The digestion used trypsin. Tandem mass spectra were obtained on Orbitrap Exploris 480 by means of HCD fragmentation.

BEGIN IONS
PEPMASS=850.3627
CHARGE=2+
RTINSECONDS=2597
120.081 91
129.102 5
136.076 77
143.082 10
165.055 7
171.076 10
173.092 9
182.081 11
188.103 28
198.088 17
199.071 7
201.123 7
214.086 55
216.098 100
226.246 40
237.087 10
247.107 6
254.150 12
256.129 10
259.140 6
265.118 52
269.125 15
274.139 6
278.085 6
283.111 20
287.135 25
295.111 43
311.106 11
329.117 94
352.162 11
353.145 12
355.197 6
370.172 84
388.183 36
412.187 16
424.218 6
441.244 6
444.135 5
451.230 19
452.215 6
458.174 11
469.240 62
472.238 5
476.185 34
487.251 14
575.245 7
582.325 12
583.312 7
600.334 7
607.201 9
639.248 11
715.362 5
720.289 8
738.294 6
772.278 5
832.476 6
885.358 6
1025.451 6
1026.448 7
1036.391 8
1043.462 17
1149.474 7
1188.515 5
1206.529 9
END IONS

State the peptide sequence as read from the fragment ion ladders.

The precursor's neutral mass is 1698.711 Da, given m/z 850.3627 and charge 2+.

y ions, from the C-terminus, starting at water plus a proton (19.018):
y1 182.081: +163.063 = Y
y2 329.117: +147.036 = M(+15.99)
y3 476.185: +147.068 = F
y4 639.248: +163.063 = Y
Gap between the last y ion and the whole peptide (MH+): 1060.47 = an open gap

b series, N-terminal residue first, counted from a proton (1.007):
b2 216.098: +215.091 = a gap that may be N + T, or Q + S (this step gives no order)
b3 287.135: +71.037 = A
b4 388.183: +101.048 = T
b5 487.251: +99.068 = V
b6 600.334: +113.083 = L/I
b7 715.362: +115.028 = D

The complement of y 639.248 lies 346.12 from b 715.362: a gap that may be C(+57.02) + W (this step gives no order)

Partial sequence: {215.091}ATVLD{346.12}YFM[Oxidation]Y. L is written for L/I.

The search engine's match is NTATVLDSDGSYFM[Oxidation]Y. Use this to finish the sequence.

215.091 Da is NT, whose residues add up to 215.091.
346.12 Da is SDGS, whose residues add up to 346.112.
Calculated mass 1698.708 Da; observed 1698.711 Da.

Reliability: 0.99
Fragment annotation:
imm F: 120.081
imm Y: 136.076
TA internal: 173.092
y1: 182.081
a2: 188.103
b2-H2O: 198.088
b2-NH3: 199.071
TV internal: 201.123
b2: 216.098
TAT-H2O internal: 256.129
a3: 259.140
y2-CH4SO: 265.118
b3-H2O: 269.125
TAT internal: 274.139
b3: 287.135
FM[Oxidation] internal: 295.111
y2-H2O: 311.106
y2: 329.117
b4-H2O: 370.172
b4: 388.183
y3-CH4SO: 412.187
y3-H2O: 458.174
b5-H2O: 469.240
y3: 476.185
b5: 487.251
b6-H2O: 582.325
b6-NH3: 583.312
b6: 600.334
y4: 639.248
b7: 715.362
y9-CH4SO: 1036.391
b11-H2O: 1043.462
y10-CH4SO: 1149.474
b12-H2O: 1206.529